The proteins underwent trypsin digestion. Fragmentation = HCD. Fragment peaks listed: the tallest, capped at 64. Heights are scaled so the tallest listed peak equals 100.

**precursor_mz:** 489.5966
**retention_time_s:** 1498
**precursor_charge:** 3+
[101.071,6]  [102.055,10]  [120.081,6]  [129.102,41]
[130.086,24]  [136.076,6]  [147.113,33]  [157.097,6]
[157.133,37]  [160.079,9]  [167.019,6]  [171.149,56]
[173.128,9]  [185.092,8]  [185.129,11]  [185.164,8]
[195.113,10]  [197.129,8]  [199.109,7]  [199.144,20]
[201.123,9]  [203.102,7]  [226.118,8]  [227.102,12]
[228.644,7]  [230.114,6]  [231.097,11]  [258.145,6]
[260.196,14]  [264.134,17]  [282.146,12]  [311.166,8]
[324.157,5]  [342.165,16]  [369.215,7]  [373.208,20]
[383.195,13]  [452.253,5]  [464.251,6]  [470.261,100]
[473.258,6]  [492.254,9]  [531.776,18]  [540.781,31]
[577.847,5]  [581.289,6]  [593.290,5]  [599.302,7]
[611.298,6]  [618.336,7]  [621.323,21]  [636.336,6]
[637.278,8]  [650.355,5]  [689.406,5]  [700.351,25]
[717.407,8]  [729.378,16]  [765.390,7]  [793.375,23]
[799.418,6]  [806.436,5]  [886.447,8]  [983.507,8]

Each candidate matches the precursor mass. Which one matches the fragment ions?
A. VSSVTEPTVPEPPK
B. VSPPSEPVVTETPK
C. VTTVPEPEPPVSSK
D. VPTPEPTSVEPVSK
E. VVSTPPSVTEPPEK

It is E, VVSTPPSVTEPPEK. b and y ion matches: 4 for A, 1 for B, 2 for C, 4 for D and 11 for E.

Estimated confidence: 99%
Peak annotations:
- y1 +K, 147.113
- y3 +PE, 373.208
- y4 +P, 470.261
- y5 +E, 599.302
- y6 +T, 700.351
- y7 +V, 799.418
- y8 +S, 886.447
- y9 +P, 983.507
- y9²⁺, 492.254
- y10²⁺ +P, 540.781
- b2 +VV, 199.144
- y1-H2O, 129.102
- y1-NH3, 130.086
- y2-H2O, 258.145
- y4-H2O, 452.253
- y5-H2O, 581.289
- y6-NH3²⁺, 342.165
- y10-H2O²⁺, 531.776
- b4-H2O, 369.215
- b7-H2O, 650.355
- a2, 171.149
- int PS-CO, 157.097
- int VT-CO, 173.128
- int PS, 185.092
- int PP, 195.113
- int TP, 199.109
- int VT, 201.123
- int TE-CO, 203.102
- int EP, 227.102
- int TE, 231.097
- int PPS-H2O, 264.134
- int PPS, 282.146
- int EPP, 324.157
- int STPP, 383.195
- Imm-E, 102.055